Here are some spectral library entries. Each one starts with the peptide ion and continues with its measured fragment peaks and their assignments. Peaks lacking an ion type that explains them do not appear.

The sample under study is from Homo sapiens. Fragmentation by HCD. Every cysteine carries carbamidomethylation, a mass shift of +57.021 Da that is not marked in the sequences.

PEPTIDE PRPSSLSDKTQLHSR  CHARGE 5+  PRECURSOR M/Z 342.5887
110.072 44 Imm-H
112.087 25 Imm-R-NH3
158.094 5 y1-NH3
173.129 30 int. SL-CO
175.072 8 int. SS
175.120 32 y1
200.109 5 y3 2+
201.124 8 int. SL
230.115 30 int. TQ
237.135 19 b2-NH3
245.126 7 y2-NH3
254.139 8 b5-H2O 2+
254.162 80 b2
262.152 93 y2
312.168 8 y5-NH3 2+
362.202 9 y6-H2O 2+
371.205 7 y6 2+
381.201 16 y3-H2O
399.212 100 y3
428.226 29 int. RPSS
435.254 23 y7 2+
438.245 7 b4
497.286 20 a5
507.269 46 b5-H2O
512.296 94 y4
525.283 42 b5
527.282 9 y9-H2O 2+
536.281 17 y9 2+
638.367 18 b6
640.358 35 y5
723.393 7 y6-H2O
741.403 68 y6
Chance of being right: 0.99

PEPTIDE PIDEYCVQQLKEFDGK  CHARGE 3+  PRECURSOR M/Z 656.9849
101.072 7 Imm-Q
129.103 22 y1-H2O
130.087 5 y1-NH3
133.043 6 Imm-C(cam)
136.076 11 Imm-Y
147.113 8 y1
183.150 100 a2
186.124 7 y2-H2O
204.135 48 y2
211.144 23 b2
245.077 9 int. DE
319.161 8 y3
324.101 4 int. YC
326.171 14 b3
408.140 5 int. DEY
455.214 9 b4
466.230 8 y4
568.172 5 int. DEYC
595.273 11 y5
618.278 5 b5
676.339 8 y11 2+
723.368 13 y6
757.871 14 y12 2+
778.309 5 b6
822.391 6 y13 2+
822.893 7 y13 2+ isotope
836.452 9 y7
871.394 4 y14-NH3 2+
877.376 4 b7
879.905 47 y14 2+
936.447 13 y15 2+
947.489 4 y8-NH3
964.513 7 y8
1075.547 8 y9-NH3
1092.571 7 y9
1191.639 5 y10
1351.671 4 y11
Chance of being right: 0.99